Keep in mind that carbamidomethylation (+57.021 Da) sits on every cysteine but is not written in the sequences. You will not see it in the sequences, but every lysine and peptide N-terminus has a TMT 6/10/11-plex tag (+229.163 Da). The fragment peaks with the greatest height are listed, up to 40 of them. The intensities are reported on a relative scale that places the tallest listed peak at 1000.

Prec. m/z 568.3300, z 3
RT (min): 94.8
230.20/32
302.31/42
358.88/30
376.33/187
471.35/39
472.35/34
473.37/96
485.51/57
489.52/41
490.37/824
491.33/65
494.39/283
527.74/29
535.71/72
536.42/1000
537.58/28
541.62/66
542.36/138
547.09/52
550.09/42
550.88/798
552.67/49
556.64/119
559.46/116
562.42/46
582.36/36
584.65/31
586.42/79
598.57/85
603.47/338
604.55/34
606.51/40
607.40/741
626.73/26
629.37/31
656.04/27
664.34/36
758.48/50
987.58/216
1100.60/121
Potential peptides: {"LQASENDLLNK": "99%"}
Mods: only the fixed ones
Calculated mass: 1701.9667 Da
Precursor error: +0.9 ppm
Cleavages seen: 8 of 10
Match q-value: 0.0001
From protein: TBC1 domain family member 1 (TBC1D1, Q86TI0)
Species: Homo sapiens
Observed mass: 1701.968 Da
Stretches of unproven order: L1-Q2, N6-D7
Fragment matches: 376.33 (y1), 490.37 (y2), 603.47 (y3), 302.31 (y3++), 358.88 (y4++), 471.35 (b2), 542.36 (b3), 629.37 (b4), 758.48 (b5), 987.58 (b7), 494.39 (b7++), 1100.60 (b8), 550.88 (b8++), 607.40 (b9++), 664.34 (b10++), 586.42 (y3-NH3), 598.57 (b9-H2O++), 473.37 (y6++ or y2-NH3), 562.42 (parent-H2O+++), 491.33 (y2 13C), 604.55 (y3 13C)

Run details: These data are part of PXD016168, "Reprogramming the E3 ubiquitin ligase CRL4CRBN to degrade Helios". Sample source (organism): Homo sapiens. The sample: run type: fraction series; strain: Jurkat; material: cells; health: T-cell acute lymphoblastic leukemia cell line; time: 4 hours; tmt channels: vehicle (DMSO) x3, ALV1 1 µM, ALV2 1 µM; fraction: 8. Proteins were subjected to digestion with trypsin. MS2 spectra: CID, acquired on Orbitrap Fusion Lumos. The fragment scans are low resolution (about ±0.5 m/z).